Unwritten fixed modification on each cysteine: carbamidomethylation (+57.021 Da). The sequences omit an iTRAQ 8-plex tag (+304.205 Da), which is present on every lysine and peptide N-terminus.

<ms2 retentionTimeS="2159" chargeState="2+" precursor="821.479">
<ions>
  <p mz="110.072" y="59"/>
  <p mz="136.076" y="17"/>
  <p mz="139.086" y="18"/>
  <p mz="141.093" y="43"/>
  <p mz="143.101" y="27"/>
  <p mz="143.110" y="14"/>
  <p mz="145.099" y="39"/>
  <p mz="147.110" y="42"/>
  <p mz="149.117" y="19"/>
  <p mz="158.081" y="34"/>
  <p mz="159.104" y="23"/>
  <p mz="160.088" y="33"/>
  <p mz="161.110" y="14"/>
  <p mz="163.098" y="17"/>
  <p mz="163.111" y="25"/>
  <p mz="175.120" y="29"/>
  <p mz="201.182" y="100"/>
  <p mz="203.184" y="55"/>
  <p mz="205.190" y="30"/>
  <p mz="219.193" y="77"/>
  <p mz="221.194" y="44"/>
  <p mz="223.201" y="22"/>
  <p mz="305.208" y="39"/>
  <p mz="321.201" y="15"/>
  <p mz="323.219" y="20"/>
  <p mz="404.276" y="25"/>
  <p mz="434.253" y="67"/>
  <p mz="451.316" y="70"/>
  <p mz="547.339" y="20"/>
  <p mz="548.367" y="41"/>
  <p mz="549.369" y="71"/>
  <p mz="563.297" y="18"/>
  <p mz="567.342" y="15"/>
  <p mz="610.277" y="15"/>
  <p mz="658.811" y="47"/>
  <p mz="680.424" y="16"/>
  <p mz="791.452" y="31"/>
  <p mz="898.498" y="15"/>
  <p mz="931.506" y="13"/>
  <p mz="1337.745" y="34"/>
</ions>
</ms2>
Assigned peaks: y1 +K 451.316; b1 +E 434.253; b2 +E 563.297; b6-H2O 931.506
Putative IDs:
#1 EETATLLEK, 0.90
PTMs: only the fixed ones
Share of listed intensity explained: 12%
Bond coverage: 3 of 8
Source protein: inositol-1,4-bisphosphate 1-phosphatase (C7M84_011279, A0A3R7M2Z0)
Position in protein: 100-108
Taxon: Penaeus vannamei

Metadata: The sample was obtained from Penaeus vannamei. Recorded for this sample: material: hepatopancreas; treatment: white spot syndrome virus infection; time: 12 h post infection. Proteolysis was carried out with trypsin. Note that the instrument was Q Exactive HF.